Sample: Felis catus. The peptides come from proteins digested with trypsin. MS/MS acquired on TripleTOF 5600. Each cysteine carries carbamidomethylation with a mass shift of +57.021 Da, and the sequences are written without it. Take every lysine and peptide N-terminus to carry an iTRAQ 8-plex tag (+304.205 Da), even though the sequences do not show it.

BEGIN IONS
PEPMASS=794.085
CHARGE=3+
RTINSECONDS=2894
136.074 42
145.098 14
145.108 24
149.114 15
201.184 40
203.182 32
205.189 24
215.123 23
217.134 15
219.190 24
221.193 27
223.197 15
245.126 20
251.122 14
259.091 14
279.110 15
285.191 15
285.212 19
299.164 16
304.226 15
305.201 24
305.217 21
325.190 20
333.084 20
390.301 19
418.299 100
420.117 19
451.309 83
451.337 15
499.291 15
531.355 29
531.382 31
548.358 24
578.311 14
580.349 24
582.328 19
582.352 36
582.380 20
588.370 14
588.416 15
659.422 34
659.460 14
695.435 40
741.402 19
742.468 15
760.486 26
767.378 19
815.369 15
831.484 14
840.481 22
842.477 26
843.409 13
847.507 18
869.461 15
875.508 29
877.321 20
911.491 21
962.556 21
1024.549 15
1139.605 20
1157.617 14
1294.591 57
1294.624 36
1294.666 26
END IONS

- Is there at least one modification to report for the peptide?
  The answer is no.

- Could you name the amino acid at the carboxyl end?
  That is lysine (K).

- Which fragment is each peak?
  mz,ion
451.309,y1
582.352,y2
695.435,y3
418.299,b1
531.382,b2
760.486,b5
875.508,b6
962.556,b7
1294.624,b10
742.468,b5-H2O
390.301,a1
333.084,internal CGD
420.117,internal DSCG

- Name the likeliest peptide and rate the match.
  IIGATDSCGDLMFLMK
Estimated confidence: firm, 99%

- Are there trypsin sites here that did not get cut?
  Missed cleavages: none.